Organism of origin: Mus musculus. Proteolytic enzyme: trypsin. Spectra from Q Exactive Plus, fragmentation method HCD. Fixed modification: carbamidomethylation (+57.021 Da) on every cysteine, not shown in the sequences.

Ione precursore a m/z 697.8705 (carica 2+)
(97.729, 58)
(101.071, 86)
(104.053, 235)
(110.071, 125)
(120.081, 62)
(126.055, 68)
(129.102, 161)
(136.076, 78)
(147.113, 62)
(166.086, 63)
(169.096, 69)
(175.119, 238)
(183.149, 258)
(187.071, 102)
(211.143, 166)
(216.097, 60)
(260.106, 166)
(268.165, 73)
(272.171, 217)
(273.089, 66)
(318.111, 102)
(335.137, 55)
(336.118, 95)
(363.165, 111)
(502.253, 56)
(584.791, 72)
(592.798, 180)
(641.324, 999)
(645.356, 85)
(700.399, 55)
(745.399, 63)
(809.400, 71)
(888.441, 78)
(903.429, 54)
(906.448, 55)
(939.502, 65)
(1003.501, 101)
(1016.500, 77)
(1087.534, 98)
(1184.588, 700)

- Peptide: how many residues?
  Residues: 12.

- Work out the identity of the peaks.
  175.119 y1; 645.356 y5; 888.441 y7; 1016.500 y8; 1087.534 y9; 1184.588 y10; 592.798 y10 2+; 641.324 y11 2+; 211.143 b2; 183.149 a2; 169.096 int PA; 101.071 immonium Q

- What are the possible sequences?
    LPPAQQDEIIDR: high

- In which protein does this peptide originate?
  Uncharacterized protein C1orf198 homolog (Q8C3W1), residues 61 to 72.